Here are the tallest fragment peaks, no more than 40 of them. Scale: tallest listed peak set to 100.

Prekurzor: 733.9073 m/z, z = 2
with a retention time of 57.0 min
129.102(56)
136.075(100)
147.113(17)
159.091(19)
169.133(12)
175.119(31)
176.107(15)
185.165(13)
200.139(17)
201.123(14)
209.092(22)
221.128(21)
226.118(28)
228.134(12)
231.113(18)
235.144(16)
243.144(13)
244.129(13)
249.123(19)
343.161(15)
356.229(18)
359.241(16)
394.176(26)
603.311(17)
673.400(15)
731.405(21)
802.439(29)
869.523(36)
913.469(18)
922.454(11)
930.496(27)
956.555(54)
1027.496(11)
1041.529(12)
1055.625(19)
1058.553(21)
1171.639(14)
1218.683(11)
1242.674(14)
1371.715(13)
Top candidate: FTYVSPVWLQVK
Probability: 99%
Mods: none; Theoretical neutral mass: 1465.7969 Da; Error: +2.1 ppm; Intensity explained: 53%; Bond coverage: 6 of 11; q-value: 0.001; Neutral mass: 1465.800 Da; Order not shown by the fragments: F1-T2, P6-V7, W8-V11
Marked peaks: 129.102 = y1-H2O | 136.075 = immonium Y | 147.113 = y1 | 159.091 = immonium W | 200.139 = QV-CO internal | 221.128 = a2 | 228.134 = QV internal | 231.113 = b2-H2O | 249.123 = b2 | 356.229 = y3-H2O | 394.176 = b3-H2O | 673.400 = y5 | 869.523 = y7 | 956.555 = y8 | 1055.625 = y9 | 1218.683 = y10

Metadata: Digestion: trypsin. Spectrometer: Orbitrap Fusion Lumos.